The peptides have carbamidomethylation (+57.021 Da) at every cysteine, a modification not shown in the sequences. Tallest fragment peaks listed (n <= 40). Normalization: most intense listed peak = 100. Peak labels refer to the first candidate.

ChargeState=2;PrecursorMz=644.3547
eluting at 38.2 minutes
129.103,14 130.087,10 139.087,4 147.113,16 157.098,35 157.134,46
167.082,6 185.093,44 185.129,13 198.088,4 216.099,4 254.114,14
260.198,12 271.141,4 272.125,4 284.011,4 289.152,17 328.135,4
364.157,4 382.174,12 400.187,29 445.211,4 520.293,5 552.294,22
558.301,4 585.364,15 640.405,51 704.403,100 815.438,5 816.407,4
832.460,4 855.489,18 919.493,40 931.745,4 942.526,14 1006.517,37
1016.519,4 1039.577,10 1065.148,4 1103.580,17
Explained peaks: 147.113 -> y1 | 260.198 -> y2 | 704.403 -> y6 | 832.460 -> y7 | 919.493 -> y8 | 1103.580 -> y10 | 552.294 -> y10++ | 185.129 -> b2 | 129.103 -> y1-H2O | 130.087 -> y1-NH3 | 640.405 -> y6-CH4SO | 815.438 -> y7-NH3 | 942.526 -> y9-CH4SO | 1039.577 -> y10-CH4SO | 520.293 -> y10-CH4SO++ | 157.134 -> a2 | 157.098 -> internal PS-CO | 167.082 -> internal PS-H2O | 185.093 -> internal PS | 198.088 -> internal SQ-H2O | 216.099 -> internal SQ | 254.114 -> internal PSS-H2O | 272.125 -> internal PSS | 400.187 -> internal PSSQ | 445.211 -> internal PM[+15.9949]TV | 558.301 -> internal PM[+15.9949]TVL
Sequence: AIPSSQPM[+15.9949]TVLK (99%)
PTMs: oxidation on M8
Molecular formula: C56H98N14O18S
Theoretical neutral mass: 1286.6904 Da
Precursor error: +3.4 ppm
Matched intensity: 80%
Backbone bonds with an ion: 6 of 11
Protein: ETS-related transcription factor Elf-1 (ELF1, P32519)
Residues: 470-481
Taxon: Homo sapiens
Observed mass: 1286.695 Da

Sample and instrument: In terms of species, the sample is from Homo sapiens. Fragmented using HCD.